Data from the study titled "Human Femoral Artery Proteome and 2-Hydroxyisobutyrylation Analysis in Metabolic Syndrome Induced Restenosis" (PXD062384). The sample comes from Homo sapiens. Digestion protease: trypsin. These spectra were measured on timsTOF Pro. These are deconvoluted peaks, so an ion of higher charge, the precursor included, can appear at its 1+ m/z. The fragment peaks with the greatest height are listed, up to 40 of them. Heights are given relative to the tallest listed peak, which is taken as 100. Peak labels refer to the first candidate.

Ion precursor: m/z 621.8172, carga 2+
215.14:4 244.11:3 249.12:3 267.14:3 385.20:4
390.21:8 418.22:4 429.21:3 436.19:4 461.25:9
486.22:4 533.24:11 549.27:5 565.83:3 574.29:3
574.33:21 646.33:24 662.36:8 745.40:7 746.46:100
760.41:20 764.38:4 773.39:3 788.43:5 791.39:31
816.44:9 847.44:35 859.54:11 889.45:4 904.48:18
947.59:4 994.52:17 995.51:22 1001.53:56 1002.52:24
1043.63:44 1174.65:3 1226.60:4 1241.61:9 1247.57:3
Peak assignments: b2 249.12, y3 390.21, y4 461.25, y5 574.33, y6 760.41, b6-H2O 764.38, y7 847.44, y8 994.52
Candidate: TFFSWLASQR 99%
Theoretical neutral mass: 1241.6193 Da | Precursor error: +0.4 ppm | Share of listed intensity explained: 21% | Bond coverage: 6 of 9 | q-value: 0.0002 | Source protein: F-box/WD repeat-containing protein 5 (FBXW5, Q969U6) | Location: 556-565 | Organism: Homo sapiens | Measured neutral mass: 1241.620 Da | Residues the ladder does not order: T1-F2, S8-R10